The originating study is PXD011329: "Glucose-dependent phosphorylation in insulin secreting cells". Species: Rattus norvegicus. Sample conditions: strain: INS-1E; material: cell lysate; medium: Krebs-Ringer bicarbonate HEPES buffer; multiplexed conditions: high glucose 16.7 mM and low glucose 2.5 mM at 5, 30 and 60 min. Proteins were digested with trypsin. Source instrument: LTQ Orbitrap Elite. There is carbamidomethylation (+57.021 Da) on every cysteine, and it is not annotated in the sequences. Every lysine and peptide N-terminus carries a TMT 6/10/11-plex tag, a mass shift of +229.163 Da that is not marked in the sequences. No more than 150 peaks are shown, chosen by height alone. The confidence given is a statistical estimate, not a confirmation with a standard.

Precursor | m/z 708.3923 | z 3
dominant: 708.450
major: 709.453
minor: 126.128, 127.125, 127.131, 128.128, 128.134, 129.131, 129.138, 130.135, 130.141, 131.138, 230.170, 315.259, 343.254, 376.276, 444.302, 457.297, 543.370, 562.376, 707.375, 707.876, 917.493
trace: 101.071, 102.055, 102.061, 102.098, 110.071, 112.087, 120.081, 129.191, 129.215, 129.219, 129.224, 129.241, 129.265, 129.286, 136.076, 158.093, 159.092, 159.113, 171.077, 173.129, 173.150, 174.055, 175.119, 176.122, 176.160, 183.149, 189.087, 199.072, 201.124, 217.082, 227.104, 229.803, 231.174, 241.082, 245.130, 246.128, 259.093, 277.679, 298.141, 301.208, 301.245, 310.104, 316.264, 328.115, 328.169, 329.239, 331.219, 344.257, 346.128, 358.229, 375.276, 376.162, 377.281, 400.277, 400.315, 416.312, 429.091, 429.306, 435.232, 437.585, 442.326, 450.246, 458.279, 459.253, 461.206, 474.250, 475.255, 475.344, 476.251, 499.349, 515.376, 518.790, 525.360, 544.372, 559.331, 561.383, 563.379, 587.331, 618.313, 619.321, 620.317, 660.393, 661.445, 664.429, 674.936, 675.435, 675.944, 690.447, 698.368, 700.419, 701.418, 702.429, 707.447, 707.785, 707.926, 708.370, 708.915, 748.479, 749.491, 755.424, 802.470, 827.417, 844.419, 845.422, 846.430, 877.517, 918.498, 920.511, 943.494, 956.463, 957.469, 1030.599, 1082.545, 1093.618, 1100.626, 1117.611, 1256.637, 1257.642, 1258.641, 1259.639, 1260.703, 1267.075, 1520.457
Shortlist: {"QVPFTDLSEESVSVK": 0.99}
Modified residues: only the fixed ones
Precursor mass error: -0.6 ppm
Matched intensity: 40%
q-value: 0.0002
Protein match: DNA mismatch repair protein Msh2 (Msh2, P54275)
Residues: 893-907
Assignments:
* 230.170 = cleaved tag
* 131.138 = tag reporter
* 457.297 = b(2)
* 376.276 = y(1)
* 130.135 = tag reporter
* 562.376 = y(3)
* 917.493 = b(6)
* 127.131 = tag reporter
* 128.134 = tag reporter
* 126.128 = tag reporter
* 129.131 = tag reporter
* 128.128 = tag reporter
* 127.125 = tag reporter
* 130.141 = tag reporter
* 129.138 = tag reporter
* 475.344 = y(2)
* 661.445 = y(4)
* 358.229 = b(1)
* 748.479 = y(5)
* 918.498 = b(6) 13C
* 701.418 = b(4)
* 877.517 = y(6)
* 102.055 = imm. E
* 802.470 = b(5)
* 563.379 = y(3) 13C
* 1117.611 = b(8)
* 231.174 = cleaved tag 13C
* 461.206 = int PFTD
* 429.306 = a(2)
* 120.081 = imm. F
* 101.071 = imm. Q
* 377.281 = y(1) 13C